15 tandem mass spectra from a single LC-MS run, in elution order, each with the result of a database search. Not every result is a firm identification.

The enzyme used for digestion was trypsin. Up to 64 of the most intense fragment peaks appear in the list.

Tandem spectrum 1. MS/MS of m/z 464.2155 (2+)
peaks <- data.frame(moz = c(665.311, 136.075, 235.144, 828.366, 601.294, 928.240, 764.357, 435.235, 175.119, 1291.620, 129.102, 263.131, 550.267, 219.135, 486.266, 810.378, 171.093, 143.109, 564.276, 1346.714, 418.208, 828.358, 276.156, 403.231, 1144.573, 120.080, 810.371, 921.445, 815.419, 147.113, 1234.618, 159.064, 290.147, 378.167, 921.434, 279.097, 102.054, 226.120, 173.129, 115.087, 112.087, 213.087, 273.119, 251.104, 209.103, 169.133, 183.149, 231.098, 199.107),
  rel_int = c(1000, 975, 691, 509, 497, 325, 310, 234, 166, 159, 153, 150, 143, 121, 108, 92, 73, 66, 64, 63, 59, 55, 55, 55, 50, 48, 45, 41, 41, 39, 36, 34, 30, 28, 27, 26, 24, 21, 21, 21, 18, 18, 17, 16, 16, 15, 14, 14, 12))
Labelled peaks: 175.119: y1 | 290.147: y2 | 403.231: y3 | 550.267: y4 | 828.358: y6 | 378.167: b3 | 273.119: y2-NH3 | 486.266: y4-CH4SO | 601.294: y5-CH4SO | 764.357: y6-CH4SO | 235.144: a2 | 112.087: imm R-NH3 | 136.075: imm Y
Likeliest peptide: VYDM[+15.9949]IDR 0.85; alternatively none of these 0.15
Modifications: oxidation on M4
Mass error: -0.3 ppm
Matched intensity: 46%
Bonds covered: 5 of 6

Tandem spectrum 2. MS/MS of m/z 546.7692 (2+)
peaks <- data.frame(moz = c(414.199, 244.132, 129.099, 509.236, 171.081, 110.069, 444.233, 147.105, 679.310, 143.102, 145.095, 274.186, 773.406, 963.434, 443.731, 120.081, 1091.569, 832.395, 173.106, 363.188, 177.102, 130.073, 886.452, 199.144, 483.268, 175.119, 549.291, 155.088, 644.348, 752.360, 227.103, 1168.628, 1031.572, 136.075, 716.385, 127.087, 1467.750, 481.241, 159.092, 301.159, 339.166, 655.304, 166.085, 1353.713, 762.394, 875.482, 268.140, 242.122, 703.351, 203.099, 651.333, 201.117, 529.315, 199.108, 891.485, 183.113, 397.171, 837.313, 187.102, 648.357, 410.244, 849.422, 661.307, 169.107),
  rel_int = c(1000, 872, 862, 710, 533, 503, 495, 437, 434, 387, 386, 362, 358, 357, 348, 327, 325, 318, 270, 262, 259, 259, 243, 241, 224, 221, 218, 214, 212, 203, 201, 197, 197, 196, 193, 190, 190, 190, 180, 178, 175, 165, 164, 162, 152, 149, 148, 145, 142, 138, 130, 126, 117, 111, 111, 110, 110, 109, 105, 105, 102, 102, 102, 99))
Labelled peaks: 175.119: y1 | 274.186: y2 | 703.351: y5 | 832.395: y6 | 963.434: y7 | 159.092: imm W
Likeliest peptide: KMEWQDVR via the M+1 peak 0.90
Modifications: none
Matched intensity: 9%
Bonds covered: 5 of 7

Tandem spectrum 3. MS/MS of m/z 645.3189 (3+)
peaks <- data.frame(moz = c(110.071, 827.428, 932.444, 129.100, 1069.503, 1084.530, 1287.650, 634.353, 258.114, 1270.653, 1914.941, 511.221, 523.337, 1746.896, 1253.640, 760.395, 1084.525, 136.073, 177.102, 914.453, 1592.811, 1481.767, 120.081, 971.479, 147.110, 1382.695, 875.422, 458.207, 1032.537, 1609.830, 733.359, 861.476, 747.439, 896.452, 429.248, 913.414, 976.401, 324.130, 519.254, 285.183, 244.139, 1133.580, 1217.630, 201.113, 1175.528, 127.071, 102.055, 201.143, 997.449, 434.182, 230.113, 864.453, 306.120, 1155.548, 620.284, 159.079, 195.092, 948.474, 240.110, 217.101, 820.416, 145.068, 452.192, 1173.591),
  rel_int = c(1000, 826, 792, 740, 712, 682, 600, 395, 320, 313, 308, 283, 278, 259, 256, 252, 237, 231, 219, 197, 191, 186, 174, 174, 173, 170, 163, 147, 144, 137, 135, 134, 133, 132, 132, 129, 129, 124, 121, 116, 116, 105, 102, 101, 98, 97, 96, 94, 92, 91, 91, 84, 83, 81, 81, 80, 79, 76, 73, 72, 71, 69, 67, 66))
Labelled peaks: 519.254: y4 | 760.395: y6 | 875.422: y7 | 932.444: y8 | 1069.503: y9 | 1382.695: y12 | 1481.767: y13 | 1609.830: y14 | 1746.896: y15 | 324.130: b3 | 452.192: b4 | 864.453: b8 | 458.207: y8-NH3++ | 1592.811: y14-NH3 | 306.120: b3-H2O | 434.182: b4-H2O | 620.284: b6-H2O | 733.359: b7-H2O | 1155.548: b11-H2O | 102.055: a1 | 159.079: a2 | 110.071: imm H
Likeliest peptide: EGHQVSILHGDLQSQER via the M+1 peak 0.90
Modifications: none
Matched intensity: 36%
Bonds covered: 9 of 16

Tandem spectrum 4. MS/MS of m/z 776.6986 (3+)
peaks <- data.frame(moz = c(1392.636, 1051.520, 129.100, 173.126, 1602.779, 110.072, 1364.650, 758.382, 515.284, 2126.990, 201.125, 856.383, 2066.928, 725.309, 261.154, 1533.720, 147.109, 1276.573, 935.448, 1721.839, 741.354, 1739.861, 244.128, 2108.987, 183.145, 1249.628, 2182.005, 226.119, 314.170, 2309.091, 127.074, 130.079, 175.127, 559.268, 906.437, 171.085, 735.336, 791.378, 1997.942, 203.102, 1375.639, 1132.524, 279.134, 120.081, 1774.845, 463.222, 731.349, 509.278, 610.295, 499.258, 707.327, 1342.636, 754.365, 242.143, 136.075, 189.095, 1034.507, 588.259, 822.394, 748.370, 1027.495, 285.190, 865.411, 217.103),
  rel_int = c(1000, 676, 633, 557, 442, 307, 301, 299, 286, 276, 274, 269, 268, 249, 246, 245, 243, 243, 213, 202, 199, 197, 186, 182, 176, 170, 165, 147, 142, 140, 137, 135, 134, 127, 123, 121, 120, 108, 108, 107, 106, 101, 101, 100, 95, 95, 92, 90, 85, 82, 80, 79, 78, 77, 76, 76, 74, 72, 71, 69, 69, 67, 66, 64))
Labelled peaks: 261.154: y2 | 1051.520: y8 | 1392.636: y11 | 1602.779: y13 | 1739.861: y14 | 1997.942: y16 | 2126.990: y17 | 201.125: b2 | 588.259: b5 | 725.309: b6 | 935.448: b8 | 1276.573: b11 | 1375.639: b12 | 1774.845: b15 | 2066.928: b17 | 244.128: y2-NH3 | 1034.507: y8-NH3 | 1721.839: y14-H2O | 2108.987: y17-H2O | 822.394: b14-NH3++ | 173.126: a2 | 110.072: imm H | 136.075: imm Y
Likeliest peptide: TVEEEHPIPEDVRENYENK via the M+1 peak 0.99
Modifications: none
Matched intensity: 51%
Bonds covered: 9 of 18

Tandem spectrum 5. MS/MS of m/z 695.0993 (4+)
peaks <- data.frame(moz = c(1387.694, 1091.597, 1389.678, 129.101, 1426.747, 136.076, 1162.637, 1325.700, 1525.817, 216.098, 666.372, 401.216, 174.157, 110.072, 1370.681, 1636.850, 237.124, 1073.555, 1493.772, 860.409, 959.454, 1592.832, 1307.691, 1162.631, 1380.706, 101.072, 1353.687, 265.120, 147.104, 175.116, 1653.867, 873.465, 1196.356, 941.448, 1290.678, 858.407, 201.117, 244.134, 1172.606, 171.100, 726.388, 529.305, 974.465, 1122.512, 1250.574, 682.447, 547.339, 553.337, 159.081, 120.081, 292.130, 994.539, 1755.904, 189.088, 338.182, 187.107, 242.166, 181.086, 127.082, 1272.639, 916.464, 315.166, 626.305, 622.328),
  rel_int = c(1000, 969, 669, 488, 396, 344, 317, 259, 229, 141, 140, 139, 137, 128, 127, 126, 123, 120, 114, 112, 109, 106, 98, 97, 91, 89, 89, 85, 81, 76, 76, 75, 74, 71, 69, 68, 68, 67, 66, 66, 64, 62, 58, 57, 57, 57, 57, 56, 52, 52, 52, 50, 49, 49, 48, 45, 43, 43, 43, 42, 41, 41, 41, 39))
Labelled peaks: 175.116: y1 | 401.216: y3 | 529.305: y4 | 666.372: y5 | 994.539: y8 | 1091.597: y9 | 1162.631: y10 | 1325.700: y11 | 1426.747: y12 | 1525.817: y13 | 1653.867: y14 | 858.407: b8 | 959.454: b9 | 1122.512: b10 | 1250.574: b11 | 1307.691: y11-H2O | 1636.850: y14-NH3 | 941.448: b9-H2O | 101.072: imm Q | 110.072: imm H | 136.076: imm Y
Likeliest peptide: VKDPETGMTYQVTYAPSLQHKPER via the M+2 peak 0.98
Modifications: none
Matched intensity: 41%
Bonds covered: 13 of 23

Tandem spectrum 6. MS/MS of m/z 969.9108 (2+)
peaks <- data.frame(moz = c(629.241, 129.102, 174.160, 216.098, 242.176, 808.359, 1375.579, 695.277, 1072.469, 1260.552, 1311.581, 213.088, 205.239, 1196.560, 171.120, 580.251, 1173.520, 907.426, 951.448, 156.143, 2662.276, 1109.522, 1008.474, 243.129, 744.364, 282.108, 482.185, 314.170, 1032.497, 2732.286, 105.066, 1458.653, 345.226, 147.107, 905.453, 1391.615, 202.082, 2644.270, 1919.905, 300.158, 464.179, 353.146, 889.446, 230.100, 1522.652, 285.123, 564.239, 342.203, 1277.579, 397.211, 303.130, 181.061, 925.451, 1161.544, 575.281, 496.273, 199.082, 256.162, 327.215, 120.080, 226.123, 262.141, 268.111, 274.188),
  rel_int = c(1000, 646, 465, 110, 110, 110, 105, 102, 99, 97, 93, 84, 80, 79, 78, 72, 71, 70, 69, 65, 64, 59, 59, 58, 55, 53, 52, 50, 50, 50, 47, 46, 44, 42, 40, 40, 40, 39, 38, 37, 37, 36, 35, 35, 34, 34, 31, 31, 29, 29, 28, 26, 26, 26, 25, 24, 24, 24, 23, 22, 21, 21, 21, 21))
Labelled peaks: 580.251: y5 | 695.277: y6 | 808.359: y7 | 1072.469: y9 | 1173.520: y10 | 1260.552: y11 | 1375.579: y12 | 1522.652: y13 | 216.098: b2 | 303.130: b3 | 564.239: b5 | 744.364: y7-CH4SO | 907.426: y8-CH4SO | 1008.474: y9-CH4SO | 1109.522: y10-CH4SO | 1196.560: y11-CH4SO | 1311.581: y12-CH4SO | 1458.653: y13-CH4SO | 285.123: b3-H2O | 120.080: imm F
Likeliest peptide: SQSNFDSTTYLDNGM[+15.9949]SR 0.99
Modifications: oxidation on M15
Mass error: +0.5 ppm
Matched intensity: 26%
Bonds covered: 10 of 16
Cleavage: one end was not made by the enzyme

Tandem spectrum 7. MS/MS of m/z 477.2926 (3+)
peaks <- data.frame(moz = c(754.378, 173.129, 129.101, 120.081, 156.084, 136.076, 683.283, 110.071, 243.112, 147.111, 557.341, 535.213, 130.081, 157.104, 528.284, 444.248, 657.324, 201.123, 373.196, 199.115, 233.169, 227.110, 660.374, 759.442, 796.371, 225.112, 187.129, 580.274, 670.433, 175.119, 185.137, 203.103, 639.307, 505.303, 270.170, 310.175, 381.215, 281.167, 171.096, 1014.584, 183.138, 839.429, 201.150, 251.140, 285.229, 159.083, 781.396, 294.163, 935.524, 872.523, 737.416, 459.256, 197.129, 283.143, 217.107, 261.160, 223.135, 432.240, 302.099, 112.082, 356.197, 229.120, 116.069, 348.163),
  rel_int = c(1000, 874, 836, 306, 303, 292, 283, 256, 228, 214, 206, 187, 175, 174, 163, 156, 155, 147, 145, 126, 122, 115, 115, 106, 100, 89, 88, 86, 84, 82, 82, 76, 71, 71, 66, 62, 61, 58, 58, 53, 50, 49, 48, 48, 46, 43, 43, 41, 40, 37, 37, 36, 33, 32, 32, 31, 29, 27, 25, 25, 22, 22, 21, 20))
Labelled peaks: 175.119: y1 | 444.248: y4 | 557.341: y5 | 670.433: y6 | 660.374: b6 | 759.442: b7 | 872.523: b8 | 356.197: y3-NH3 | 270.170: y5-H2O++ | 136.076: imm Y
Likeliest peptide: KVYPTAVILAPTR via the M+1 peak 0.70; alternatively none of these 0.30

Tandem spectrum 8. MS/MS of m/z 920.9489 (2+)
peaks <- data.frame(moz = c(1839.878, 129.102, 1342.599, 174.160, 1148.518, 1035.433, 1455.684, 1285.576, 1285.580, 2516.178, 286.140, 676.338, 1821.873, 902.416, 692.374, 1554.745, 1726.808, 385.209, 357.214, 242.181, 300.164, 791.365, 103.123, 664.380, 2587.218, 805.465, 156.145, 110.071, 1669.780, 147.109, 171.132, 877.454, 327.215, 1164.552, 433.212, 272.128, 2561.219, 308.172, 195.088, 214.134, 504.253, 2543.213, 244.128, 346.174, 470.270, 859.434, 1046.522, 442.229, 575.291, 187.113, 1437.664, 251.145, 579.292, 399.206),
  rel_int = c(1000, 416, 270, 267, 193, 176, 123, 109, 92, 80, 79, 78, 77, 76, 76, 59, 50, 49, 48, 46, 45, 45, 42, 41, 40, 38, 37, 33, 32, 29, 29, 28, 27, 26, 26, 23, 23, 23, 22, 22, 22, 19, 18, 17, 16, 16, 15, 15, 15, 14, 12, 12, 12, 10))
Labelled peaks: 433.212: y5 | 504.253: y6 | 575.291: y7 | 676.338: y8 | 791.365: y9 | 1035.433: y11 | 1148.518: y12 | 1285.576: y13 | 1342.599: y14 | 1455.684: y15 | 1554.745: y16 | 1669.780: y17 | 1726.808: y18 | 286.140: b3 | 385.209: b4 | 692.374: b7 | 805.465: b8 | 1164.552: b11 | 1437.664: y15-H2O | 357.214: a4 | 664.380: a7 | 1839.878: p | 244.128: int(TAA) | 308.172: int(LGH) | 110.071: imm H
Likeliest peptide: IGDVLGHLDEDTAASGGGR via the M+1 peak 0.99
Modifications: none
Matched intensity: 63%
Bonds covered: 13 of 18

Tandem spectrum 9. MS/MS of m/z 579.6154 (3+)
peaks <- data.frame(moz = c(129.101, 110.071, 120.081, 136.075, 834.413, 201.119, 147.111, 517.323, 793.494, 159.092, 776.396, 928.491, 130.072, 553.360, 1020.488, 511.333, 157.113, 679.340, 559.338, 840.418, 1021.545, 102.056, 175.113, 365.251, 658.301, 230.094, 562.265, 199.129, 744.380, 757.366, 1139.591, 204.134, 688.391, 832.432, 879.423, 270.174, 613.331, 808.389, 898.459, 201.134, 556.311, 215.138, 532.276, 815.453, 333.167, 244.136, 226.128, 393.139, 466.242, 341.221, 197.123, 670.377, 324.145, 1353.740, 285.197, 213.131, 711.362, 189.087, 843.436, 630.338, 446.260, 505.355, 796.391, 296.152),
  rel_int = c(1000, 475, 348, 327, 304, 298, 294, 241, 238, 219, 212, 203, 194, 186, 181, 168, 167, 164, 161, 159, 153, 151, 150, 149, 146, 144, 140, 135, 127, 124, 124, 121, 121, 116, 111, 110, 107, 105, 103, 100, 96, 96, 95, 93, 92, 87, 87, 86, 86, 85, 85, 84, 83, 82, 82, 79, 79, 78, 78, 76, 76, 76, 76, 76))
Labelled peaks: 147.111: y1 | 532.276: y5 | 679.340: y6 | 808.389: y7 | 879.423: y8 | 658.301: b6 | 757.366: b7 | 129.101: y1-H2O | 840.418: b8-H2O | 102.056: imm E | 120.081: imm F
Likeliest peptide: KLN[+0.9840]GEDVTAEFEANAK 0.85; alternatively none of these 0.15
Modifications: deamidation on N3
Mass error: -1.2 ppm
Matched intensity: 27%
Bonds covered: 7 of 15

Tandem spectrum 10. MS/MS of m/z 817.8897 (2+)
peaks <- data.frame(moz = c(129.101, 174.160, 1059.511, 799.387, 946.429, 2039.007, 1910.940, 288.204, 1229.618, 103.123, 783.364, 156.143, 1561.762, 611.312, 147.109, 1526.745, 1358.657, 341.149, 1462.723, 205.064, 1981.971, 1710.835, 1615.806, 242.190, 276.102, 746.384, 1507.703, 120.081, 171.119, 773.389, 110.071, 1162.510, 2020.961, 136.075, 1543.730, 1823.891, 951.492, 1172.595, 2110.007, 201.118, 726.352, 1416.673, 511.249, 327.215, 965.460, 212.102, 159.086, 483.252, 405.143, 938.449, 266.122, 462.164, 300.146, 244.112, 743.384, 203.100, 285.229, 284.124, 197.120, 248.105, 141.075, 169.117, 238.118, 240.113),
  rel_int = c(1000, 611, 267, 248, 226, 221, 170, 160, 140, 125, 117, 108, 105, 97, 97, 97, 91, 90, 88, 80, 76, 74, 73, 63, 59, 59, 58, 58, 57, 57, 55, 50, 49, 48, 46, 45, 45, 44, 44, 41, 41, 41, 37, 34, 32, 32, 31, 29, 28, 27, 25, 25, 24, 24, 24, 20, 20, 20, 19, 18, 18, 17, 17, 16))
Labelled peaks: 611.312: y5 | 783.364: y7 | 946.429: y8 | 1059.511: y9 | 1172.595: y10 | 1229.618: y11 | 1358.657: y12 | 205.064: b2 | 276.102: b3 | 405.143: b4 | 462.164: b5 | 212.102: b3-CH4SO | 511.249: b6-CH4SO | 248.105: a3 | 136.075: imm Y
Likeliest peptide: M[+15.9949]GAEGIIYGDSVSYR via the M+1 peak 0.90
Modifications: oxidation on M1
Matched intensity: 22%
Bonds covered: 8 of 14

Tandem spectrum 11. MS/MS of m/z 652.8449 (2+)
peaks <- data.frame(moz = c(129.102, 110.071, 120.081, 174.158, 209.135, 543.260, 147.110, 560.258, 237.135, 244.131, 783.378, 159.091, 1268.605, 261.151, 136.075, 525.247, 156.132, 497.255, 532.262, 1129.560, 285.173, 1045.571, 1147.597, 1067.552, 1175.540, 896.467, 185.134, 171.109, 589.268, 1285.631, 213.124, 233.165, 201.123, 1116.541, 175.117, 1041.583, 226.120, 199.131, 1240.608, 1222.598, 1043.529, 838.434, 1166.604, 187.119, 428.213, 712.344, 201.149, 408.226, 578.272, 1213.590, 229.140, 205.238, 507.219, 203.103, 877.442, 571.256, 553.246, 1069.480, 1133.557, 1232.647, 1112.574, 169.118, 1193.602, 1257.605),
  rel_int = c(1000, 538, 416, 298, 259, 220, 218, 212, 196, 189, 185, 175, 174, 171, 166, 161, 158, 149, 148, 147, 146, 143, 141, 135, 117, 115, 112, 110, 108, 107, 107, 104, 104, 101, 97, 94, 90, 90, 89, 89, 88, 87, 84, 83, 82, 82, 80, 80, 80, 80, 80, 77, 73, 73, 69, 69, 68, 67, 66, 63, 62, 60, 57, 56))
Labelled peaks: 147.110: y1 | 261.151: y2 | 408.226: y3 | 1067.552: y9 | 1166.604: y10 | 237.135: b2 | 712.344: b6 | 783.378: b7 | 896.467: b8 | 1043.529: b9 | 129.102: y1-H2O | 244.131: y2-NH3 | 428.213: int(VEQA) | 110.071: imm H | 120.081: imm F
Likeliest peptide: HVEQAFALFNK via the M+1 peak 0.99
Modifications: none
Matched intensity: 39%
Bonds covered: 7 of 10

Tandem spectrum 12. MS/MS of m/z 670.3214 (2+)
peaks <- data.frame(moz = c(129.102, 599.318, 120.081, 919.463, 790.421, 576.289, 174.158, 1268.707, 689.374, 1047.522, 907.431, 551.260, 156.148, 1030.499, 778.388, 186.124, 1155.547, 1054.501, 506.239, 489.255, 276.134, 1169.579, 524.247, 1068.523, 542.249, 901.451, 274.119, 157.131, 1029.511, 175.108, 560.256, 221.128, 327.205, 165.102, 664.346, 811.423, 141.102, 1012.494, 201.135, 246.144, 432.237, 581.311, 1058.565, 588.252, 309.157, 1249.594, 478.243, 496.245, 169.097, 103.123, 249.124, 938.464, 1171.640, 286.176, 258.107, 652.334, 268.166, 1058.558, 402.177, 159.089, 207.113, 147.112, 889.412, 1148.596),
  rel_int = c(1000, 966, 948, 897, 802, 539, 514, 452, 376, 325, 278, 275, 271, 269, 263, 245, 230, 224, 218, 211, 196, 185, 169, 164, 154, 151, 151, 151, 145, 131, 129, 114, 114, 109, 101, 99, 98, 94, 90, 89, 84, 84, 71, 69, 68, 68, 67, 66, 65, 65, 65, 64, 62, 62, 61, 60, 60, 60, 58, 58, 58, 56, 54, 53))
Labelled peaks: 432.237: y3 | 489.255: y4 | 576.289: y5 | 689.374: y6 | 790.421: y7 | 919.463: y8 | 1047.522: y9 | 901.451: y8-H2O | 1029.511: y9-H2O | 1030.499: y9-NH3 | 274.119: b3-H2O | 402.177: b4-H2O | 889.412: b9-H2O | 120.081: imm F
Likeliest peptide: GSFQETLSGWAR via the M+1 peak 0.90
Modifications: none
Matched intensity: 37%
Bonds covered: 7 of 11

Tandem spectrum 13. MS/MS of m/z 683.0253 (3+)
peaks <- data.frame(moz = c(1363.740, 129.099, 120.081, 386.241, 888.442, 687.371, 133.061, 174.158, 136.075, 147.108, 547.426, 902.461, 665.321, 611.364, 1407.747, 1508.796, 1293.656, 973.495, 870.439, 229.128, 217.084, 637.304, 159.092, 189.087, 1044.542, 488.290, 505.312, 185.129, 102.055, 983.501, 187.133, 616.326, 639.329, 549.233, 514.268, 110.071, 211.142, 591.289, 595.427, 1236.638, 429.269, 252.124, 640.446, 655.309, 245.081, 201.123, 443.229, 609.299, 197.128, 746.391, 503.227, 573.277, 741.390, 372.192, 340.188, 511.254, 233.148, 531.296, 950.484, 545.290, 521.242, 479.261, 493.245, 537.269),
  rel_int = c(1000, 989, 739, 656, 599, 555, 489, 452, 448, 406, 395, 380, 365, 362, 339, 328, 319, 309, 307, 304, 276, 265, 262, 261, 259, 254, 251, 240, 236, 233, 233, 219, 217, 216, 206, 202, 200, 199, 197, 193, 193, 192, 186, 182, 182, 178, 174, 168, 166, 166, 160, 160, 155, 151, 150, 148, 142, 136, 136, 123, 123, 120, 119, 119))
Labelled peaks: 386.241: y4 | 616.326: y6 | 687.371: y7 | 902.461: y9 | 973.495: y10 | 1044.542: y11 | 531.296: b5 | 888.442: b8 | 201.123: y2-NH3 | 950.484: y19-NH3++ | 372.192: b3-NH3 | 443.229: b4-NH3 | 514.268: b5-NH3 | 741.390: b7-H2O | 870.439: b8-H2O | 102.055: imm E | 120.081: imm F
Likeliest peptide: QIFAALDEIAASQAETPAAK via the M+2 peak 0.90
Modifications: none
Matched intensity: 30%
Bonds covered: 8 of 19

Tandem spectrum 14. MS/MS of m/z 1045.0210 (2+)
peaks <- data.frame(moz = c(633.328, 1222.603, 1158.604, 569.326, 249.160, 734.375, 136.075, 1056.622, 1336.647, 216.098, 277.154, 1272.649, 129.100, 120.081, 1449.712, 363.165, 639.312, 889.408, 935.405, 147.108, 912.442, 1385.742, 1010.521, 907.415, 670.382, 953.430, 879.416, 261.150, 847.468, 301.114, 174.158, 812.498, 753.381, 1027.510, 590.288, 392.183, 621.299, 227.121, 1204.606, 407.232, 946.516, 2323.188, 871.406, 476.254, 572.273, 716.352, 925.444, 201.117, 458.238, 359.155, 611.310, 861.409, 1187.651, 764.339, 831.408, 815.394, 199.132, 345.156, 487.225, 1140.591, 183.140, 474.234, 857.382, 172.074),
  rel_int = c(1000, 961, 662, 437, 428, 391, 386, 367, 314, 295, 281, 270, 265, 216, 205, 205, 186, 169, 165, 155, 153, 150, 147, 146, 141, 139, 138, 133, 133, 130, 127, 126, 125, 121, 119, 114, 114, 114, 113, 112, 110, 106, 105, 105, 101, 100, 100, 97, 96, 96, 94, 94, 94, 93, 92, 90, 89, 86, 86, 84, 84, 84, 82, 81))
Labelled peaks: 407.232: y3 | 633.328: y5 | 734.375: y6 | 1010.521: y8 | 1222.603: y10 | 1336.647: y11 | 277.154: b2 | 639.312: b5 | 569.326: y5-CH4SO | 1158.604: y10-CH4SO | 1272.649: y11-CH4SO | 474.234: b4-H2O | 621.299: b5-H2O | 249.160: a2 | 216.098: int(SQ) | 345.156: int(SQF-H2O) | 363.165: int(SQF) | 392.183: int(DYL) | 476.254: int(LSQF) | 487.225: int(PELM[+15.9949]) | 120.081: imm F | 136.075: imm Y
Likeliest peptide: YLSQFLNPDYLTPELM[+15.9949]K via the M+1 peak 0.99
Modifications: oxidation on M16
Matched intensity: 56%
Bonds covered: 8 of 16

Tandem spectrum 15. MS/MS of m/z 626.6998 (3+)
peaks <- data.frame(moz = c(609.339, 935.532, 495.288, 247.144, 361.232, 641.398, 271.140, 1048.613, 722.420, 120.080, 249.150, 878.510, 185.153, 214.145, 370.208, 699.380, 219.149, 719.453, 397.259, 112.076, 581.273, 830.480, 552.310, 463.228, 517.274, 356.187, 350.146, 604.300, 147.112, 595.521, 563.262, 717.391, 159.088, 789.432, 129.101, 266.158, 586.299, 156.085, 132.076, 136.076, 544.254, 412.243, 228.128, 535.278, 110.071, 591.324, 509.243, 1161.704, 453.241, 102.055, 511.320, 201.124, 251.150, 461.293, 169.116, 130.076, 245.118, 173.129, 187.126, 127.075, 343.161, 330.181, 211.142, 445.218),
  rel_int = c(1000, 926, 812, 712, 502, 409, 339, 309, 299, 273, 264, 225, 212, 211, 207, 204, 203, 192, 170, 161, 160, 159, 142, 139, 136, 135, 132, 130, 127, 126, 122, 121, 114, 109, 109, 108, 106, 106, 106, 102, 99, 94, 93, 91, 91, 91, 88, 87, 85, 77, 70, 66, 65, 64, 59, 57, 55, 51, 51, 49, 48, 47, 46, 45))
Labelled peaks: 147.112: y1 | 397.259: y3 | 609.339: y5 | 722.420: y6 | 878.510: y8 | 935.532: y9 | 1048.613: y10 | 1161.704: y11 | 271.140: b2 | 136.076: b2++ | 370.208: b3 | 517.274: b4 | 604.300: b5 | 717.391: b6 | 830.480: b7 | 129.101: y1-H2O | 591.324: y5-H2O | 586.299: b5-H2O | 699.380: b6-H2O | 173.129: int(SI-CO) | 201.124: int(SI) | 211.142: int(IP) | 219.149: int(VF-CO) | 247.144: int(VF) | 251.150: int(HL) | 350.146: int(PDH) | 463.228: int(IPDH) | 110.071: imm H | 120.080: imm F
Likeliest peptide: NK[+27.9949]VFSILLGGVIPDHLK 0.50; alternatively [+27.9949]-NKVFSILLGGVIPDHLK 0.25; alternatively none of these 0.25
Positional isomers that this scan does not fully resolve.